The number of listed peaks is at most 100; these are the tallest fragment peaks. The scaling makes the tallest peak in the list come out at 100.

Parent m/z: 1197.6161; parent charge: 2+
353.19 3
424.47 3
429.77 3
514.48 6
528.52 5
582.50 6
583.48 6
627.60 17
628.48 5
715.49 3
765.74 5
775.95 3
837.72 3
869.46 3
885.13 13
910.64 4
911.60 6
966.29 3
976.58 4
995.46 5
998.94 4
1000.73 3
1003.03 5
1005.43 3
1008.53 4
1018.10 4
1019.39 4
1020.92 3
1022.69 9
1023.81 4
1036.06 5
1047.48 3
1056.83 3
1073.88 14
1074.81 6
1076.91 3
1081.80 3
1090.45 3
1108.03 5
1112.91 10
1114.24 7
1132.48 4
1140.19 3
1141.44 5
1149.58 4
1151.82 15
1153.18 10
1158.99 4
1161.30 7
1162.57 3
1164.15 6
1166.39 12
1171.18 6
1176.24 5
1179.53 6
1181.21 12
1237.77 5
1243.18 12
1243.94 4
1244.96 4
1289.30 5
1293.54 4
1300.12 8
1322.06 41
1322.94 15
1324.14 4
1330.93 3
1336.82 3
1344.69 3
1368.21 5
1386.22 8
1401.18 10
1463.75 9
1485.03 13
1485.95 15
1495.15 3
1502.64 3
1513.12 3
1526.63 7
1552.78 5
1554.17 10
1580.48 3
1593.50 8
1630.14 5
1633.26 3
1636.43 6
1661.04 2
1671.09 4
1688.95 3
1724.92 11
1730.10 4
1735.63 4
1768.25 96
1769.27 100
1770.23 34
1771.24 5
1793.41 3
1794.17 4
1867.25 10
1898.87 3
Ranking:
1. AVIDEVPWYGLEQEYTLLQK (low)
2. AVIDEVPWYGIEQEYTLLQK (low)
Precursor neutral mass: 2393.218 Da
Explained peaks (top candidate):
m/z 765.74: y6
m/z 1022.69: y8
m/z 1151.82: y9
m/z 1322.06: y11
m/z 1485.03: y12
m/z 1671.09: y13
m/z 1768.25: y14
m/z 1867.25: y15
m/z 528.52: b5
m/z 627.60: b6
m/z 910.64: b8
m/z 1073.88: b9
m/z 1630.14: b14
m/z 1112.91: y18(2+) or b10-H2O
m/z 628.48: b6 iso1
m/z 1023.81: y8 iso1
m/z 1074.81: b9 iso1
m/z 1322.94: y11 iso1
m/z 1485.95: y12 iso1
m/z 1769.27: y14 iso1

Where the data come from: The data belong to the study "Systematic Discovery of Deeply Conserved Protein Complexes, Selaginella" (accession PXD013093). Organism(s): Selaginella moellendorffii. Recorded for this sample: run type: fraction series; material: green tissue; extract: native protein extract, size exclusion chromatography; fraction: SEC fraction 03. The protease here was trypsin. Spectrometer: Orbitrap Fusion Lumos. The fragment scans are low resolution (about ±0.5 m/z).